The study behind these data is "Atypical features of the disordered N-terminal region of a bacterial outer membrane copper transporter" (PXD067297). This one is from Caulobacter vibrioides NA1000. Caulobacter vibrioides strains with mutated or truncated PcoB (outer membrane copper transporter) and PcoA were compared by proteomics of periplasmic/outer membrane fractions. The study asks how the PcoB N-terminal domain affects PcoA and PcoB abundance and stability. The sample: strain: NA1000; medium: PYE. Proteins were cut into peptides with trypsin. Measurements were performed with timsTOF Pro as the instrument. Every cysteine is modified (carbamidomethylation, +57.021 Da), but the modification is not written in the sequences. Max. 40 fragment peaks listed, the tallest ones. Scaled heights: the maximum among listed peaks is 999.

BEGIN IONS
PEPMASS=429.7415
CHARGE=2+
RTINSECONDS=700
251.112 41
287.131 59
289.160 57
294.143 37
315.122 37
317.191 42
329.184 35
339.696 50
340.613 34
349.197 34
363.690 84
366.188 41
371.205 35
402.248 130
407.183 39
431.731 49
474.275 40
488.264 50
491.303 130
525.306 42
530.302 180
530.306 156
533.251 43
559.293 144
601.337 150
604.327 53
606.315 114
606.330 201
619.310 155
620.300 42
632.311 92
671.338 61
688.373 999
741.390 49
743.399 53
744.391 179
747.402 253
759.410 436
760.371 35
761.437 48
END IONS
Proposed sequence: VASAQLNR, probability 0.99
Modifications: none
Calculated mass: 857.4719 Da
Precursor error: -4.0 ppm
Explained intensity: 47%
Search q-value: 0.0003
From protein: Toxin ParE3 (parE3, Q9A4S4)
Observed mass: 857.468 Da
Peaks accounted for: 289.16 -> y2; 402.25 -> y3; 530.31 -> y4; 601.34 -> y5; 688.37 -> y6; 759.41 -> y7; 329.18 -> b4; 671.34 -> y6-17; 741.39 -> y7-18; 371.21 -> y7-18(2+)